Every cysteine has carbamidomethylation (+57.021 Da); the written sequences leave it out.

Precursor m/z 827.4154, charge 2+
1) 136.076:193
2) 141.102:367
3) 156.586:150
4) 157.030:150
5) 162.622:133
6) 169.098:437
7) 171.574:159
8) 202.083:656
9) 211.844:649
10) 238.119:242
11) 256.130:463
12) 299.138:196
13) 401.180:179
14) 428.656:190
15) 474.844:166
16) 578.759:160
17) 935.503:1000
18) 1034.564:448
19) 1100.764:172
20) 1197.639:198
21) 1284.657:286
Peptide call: SNPASYVGAFDEIRK, 90%
PTMs: none
Monoisotopic mass: 1652.8158 Da
Mass error: +0.2 ppm
Backbone bonds with an ion: 6 of 14
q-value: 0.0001
Source protein: UvrABC system protein A (uvrA2, Q0K0W6)
Protein's organism: Cupriavidus necator
Order not shown by the fragments: S1-N2, G8-K15
What each peak is: immonium Y at 136.08, internal-PA-28 at 141.10, internal-PA at 169.10, b2 at 202.08, internal-PAS-18 at 238.12, internal-PAS at 256.13, b3 at 299.14, y8 at 935.50, y9 at 1034.56, y10 at 1197.64, y11 at 1284.66

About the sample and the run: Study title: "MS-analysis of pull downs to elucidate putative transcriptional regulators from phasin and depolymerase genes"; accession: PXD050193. organism=Cupriavidus necator H16. Conditions of this sample: strain: Re2058/pCB113 (derived from H16); material: promoter pull-down eluate from crude protein extract; medium: mineral salts medium with canola oil and urea; treatment: promoter DNA pull-down. Protein cleavage by trypsin. Analysis was carried out on Q Exactive HF. Fragments with a clear isotope pattern were recalculated as singly charged ions.